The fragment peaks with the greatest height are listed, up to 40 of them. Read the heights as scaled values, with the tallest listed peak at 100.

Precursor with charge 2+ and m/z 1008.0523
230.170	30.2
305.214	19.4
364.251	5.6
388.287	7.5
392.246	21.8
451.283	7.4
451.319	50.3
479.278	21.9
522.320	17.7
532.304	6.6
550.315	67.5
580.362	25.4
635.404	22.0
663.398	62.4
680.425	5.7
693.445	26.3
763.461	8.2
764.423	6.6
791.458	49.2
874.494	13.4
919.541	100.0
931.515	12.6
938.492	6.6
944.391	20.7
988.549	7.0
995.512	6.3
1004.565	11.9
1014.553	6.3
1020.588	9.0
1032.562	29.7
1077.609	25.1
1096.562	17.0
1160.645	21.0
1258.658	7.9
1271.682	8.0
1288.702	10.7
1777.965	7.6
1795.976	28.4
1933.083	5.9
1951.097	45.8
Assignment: [TMTpro]-SSAIQM[Oxidation]GTPELEK[TMTpro]
Conf.: firm
PTMs: a TMTpro tag on the N-terminus, oxidation on M6 and a TMTpro tag on K13
Molecular formula: C74[13C]14H149N17[15N]4O29S
Theoretical neutral mass: 2014.0902 Da
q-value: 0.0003
From protein: A-kinase anchor protein 5 (Akap5, D3YVF0)
Organism: Mus musculus
Order not fixed by the main ion series: P9-E10
Peak annotations: y5 919.541, b3 550.315, b4 663.398, y1 451.319, b5 791.458, b8-CH4SO 1032.562, y3 693.445, y2 580.362, y7 1077.609, a4 635.404, b2 479.278, b1 392.246, y8-CH4SO 1160.645, intact tag 305.214, a3 522.320, b8 1096.562, b6-CH4SO 874.494, b7-CH4SO 931.515, y9-CH4SO 1288.702, y6 1020.588, a5 763.461, b10-CH4SO 1258.658, a2 451.283, b6 938.492, b3-H2O 532.304, b7 995.512, a1 364.251

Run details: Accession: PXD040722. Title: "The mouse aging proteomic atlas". Sample species: Mus musculus. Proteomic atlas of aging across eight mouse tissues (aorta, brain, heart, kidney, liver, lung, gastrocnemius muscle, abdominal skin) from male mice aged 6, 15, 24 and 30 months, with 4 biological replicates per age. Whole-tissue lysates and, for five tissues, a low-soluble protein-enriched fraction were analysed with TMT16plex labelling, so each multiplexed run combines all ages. Conditions of this sample: strain: C57BL/6J; genotype: wild type; mixed in run: ages 6, 15, 24 and 30 months. Proteins were cut into peptides with trypsin. Instrument for these spectra: Orbitrap Fusion Lumos.